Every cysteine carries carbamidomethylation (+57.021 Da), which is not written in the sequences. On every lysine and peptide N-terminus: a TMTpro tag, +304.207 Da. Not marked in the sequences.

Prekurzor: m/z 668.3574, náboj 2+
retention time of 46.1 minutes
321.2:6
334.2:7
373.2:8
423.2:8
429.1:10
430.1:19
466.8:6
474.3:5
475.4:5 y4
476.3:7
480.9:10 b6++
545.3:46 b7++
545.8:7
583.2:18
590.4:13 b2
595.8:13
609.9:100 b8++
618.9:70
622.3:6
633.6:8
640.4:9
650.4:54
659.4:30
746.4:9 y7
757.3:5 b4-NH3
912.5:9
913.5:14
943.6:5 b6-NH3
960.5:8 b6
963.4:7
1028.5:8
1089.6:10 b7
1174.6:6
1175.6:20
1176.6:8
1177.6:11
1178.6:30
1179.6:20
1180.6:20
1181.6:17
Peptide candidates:
  REPSSVEEV | 99%
Modifications: only the fixed ones
Molecular formula: C50[13C]7H95N13[15N]2O21
Calculated monoisotopic mass: 1334.7002 Da
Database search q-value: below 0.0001
Source protein: DNA-directed RNA polymerase subunit beta (rpoB, A0A291QE99)
Precursor neutral mass: 1334.700 Da
Residues whose order the peaks leave open: R1-E2, P3-S5

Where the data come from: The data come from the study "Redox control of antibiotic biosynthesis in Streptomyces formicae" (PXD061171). Sample: Streptomyces formicae. Enzyme used for proteolysis: trypsin. The fragmentation method was CID, and the measurements were made on Orbitrap Eclipse. MS2 resolution: low (0.5 m/z tolerance).